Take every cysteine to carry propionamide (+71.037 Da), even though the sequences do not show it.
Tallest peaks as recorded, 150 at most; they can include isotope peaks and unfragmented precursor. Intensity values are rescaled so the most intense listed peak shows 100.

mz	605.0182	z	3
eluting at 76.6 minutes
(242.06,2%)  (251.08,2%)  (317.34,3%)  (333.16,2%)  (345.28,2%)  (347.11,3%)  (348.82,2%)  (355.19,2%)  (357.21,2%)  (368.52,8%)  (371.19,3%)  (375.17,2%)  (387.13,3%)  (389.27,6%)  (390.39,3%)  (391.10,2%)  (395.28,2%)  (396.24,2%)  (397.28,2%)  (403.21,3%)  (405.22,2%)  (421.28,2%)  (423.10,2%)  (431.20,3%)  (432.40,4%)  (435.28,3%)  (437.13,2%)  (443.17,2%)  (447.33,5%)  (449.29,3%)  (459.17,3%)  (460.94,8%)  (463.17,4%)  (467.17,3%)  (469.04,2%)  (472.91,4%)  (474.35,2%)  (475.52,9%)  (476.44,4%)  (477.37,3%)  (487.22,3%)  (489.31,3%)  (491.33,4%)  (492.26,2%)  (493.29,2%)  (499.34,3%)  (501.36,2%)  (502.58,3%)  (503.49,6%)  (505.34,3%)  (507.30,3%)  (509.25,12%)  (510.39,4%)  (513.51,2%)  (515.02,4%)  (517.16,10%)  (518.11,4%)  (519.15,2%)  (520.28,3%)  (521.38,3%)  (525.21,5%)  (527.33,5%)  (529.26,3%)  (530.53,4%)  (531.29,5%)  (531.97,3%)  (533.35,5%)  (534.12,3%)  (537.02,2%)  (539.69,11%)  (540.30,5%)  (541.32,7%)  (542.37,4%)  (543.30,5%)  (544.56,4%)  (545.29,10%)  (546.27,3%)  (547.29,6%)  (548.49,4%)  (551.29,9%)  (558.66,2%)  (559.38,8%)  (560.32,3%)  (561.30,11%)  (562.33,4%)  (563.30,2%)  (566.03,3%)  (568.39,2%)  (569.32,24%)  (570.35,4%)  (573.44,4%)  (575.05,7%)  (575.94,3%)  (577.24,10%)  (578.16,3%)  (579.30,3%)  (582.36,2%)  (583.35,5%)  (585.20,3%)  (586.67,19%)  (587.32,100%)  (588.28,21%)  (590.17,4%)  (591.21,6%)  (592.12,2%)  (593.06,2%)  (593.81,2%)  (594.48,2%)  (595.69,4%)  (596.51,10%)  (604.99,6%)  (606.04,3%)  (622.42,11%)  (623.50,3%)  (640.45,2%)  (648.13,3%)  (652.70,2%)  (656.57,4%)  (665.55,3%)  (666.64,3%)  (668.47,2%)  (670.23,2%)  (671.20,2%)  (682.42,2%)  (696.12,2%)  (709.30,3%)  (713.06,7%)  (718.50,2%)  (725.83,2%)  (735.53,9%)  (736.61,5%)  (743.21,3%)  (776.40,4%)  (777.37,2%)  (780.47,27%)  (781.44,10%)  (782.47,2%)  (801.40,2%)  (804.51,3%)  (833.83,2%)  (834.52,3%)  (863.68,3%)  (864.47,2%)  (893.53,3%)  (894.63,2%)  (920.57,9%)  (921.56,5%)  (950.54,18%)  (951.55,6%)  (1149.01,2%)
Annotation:
ion	m/z
y3	389.27
b9 2+	460.94
b5	509.25
b5 iso1	510.39
b10 2+	517.16
y9 2+	539.69
y10-H2O 2+	587.32
y10 2+	596.51
b6	622.42
b6 iso1	623.50
b7	735.53
b7 iso1	736.61
y6	780.47
y6 iso1	781.44
y7	893.53
y7 iso1	894.63
b9	920.57
b9 iso1	921.56
y8	950.54
y8 iso1	951.55
Suggested sequence: NPLAIILQGIDYLEIK
Probability: 0.98
Other contenders: nothing close
Formula: C85H141N19O24
Calculated monoisotopic mass: 1812.0397 Da
Precursor mass error: -3.8 ppm
Intensity explained: 35%
Backbone bonds with an ion: 7 of 15
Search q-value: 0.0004
Measured neutral mass: 1812.033 Da
Order not shown by the fragments: N1-I5, D11-L13, E14-K16

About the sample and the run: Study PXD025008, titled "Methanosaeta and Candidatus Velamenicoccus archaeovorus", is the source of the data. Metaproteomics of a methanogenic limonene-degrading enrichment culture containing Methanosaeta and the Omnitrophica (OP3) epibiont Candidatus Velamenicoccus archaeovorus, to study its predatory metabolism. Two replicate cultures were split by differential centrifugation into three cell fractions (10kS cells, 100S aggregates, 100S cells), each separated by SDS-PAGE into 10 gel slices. Cleavage enzyme: trypsin. Fragment spectra were generated by CID and measured on LTQ Orbitrap Velos. Fragments were measured at unit resolution, so match them within 0.5 m/z.